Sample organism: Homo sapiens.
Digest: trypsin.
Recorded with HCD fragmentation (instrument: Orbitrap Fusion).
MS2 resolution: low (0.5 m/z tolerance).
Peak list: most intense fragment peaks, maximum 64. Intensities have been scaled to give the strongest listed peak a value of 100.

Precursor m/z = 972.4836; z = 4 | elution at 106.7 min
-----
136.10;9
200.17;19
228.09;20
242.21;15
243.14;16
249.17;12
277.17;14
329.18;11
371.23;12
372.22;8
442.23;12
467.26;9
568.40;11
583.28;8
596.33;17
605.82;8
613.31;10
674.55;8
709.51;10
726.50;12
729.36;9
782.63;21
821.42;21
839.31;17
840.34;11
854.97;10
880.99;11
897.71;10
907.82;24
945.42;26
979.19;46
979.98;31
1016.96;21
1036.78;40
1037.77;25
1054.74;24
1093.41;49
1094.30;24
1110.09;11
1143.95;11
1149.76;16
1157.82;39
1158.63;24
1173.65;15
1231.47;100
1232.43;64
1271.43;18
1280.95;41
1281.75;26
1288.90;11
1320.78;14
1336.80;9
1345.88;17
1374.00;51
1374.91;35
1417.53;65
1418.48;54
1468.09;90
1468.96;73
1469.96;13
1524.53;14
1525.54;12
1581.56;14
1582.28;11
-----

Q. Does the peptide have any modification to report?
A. The answer is no.

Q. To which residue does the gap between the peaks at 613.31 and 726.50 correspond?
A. A gap of 113.19 fits leucine or isoleucine (L/I), residue mass 113.08.

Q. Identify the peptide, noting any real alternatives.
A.
* AGIEAGNINITSGEVFEIEEHISERQAEVLAEFER (prob. 99%)

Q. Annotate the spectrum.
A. b_3 at 242.21 | b_4 at 371.23 | b_5 at 442.23 | b_7-NH3 or y_10^2 at 596.33 | b_7 at 613.31 | y_11^2 at 674.55 | b_8 at 726.50 | y_18^3 at 729.36 | y_13^2 at 782.63 | y_20^3 at 821.42 | y_24^3 at 945.42 | y_25^3 at 979.19 | y_17^2 at 1036.78 | b_11 or y_27^3 at 1054.74 | y_18^2 at 1093.41 | y_19^2 at 1157.82 | y_10-H2O at 1173.65 | y_20^2 at 1231.47 | y_21^2 at 1280.95 | y_23^2 at 1374.00 | y_24^2 at 1417.53 | y_25^2 at 1468.09 | y_26^2 at 1524.53 | y_27^2 at 1581.56